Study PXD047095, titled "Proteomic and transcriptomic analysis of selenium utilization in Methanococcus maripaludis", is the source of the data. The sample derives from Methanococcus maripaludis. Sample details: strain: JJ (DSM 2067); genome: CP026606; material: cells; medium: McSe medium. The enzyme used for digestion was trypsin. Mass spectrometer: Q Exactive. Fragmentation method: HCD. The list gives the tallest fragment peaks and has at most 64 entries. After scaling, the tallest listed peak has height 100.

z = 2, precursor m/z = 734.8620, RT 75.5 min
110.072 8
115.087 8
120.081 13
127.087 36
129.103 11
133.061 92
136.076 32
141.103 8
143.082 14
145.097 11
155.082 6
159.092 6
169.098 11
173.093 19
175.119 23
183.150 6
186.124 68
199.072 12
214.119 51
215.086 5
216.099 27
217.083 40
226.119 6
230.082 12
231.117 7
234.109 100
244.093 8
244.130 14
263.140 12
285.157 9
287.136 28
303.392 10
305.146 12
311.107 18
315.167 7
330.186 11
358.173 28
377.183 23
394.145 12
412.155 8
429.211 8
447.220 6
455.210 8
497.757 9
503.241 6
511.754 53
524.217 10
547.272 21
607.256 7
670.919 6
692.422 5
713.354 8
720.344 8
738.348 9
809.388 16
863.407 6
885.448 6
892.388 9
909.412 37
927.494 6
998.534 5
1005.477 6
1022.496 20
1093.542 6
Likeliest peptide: NVYM[Oxidation]TLGNLAAATN, 99%
Chemical formula: C62H101N17O22S; Mass error: +4.5 ppm; Matched intensity: 70%; Backbone bonds with an ion: 10 of 13; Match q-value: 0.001; Taxon: Methanococcus maripaludis; Cleavage: one end was not made by the enzyme; Order taken from the database: N1-V2, T5-L6, G7-N8
Annotated peaks: 115.087: internal AA-CO; 133.061: y1; 136.076: Imm-Y; 143.082: internal AA; 145.097: internal AT-CO; 155.082: internal AT-H2O; 173.093: internal AT; 186.124: a2; 214.119: b2; 216.099: y2-H2O; 217.083: y2-NH3; 226.119: internal AAT-H2O; 234.109: y2; 244.130: internal AAT; 263.140: internal VY; 285.157: internal LGN; 287.136: y3-H2O; 305.146: y3; 311.107: internal YM[Oxidation]; 315.167: internal AAAT; 358.173: y4-H2O; 377.183: b3; 394.145: internal YM[Oxidation]T-H2O; 412.155: internal YM[Oxidation]T; 429.211: y5-H2O; 447.220: y5; 524.217: b4; 607.256: b5-H2O; 713.354: y8-H2O; 720.344: b6-H2O; 738.348: b6; 892.388: b8-NH3; 909.412: b8; 927.494: y10-H2O; 1005.477: b9-NH3; 1022.496: b9; 1093.542: b10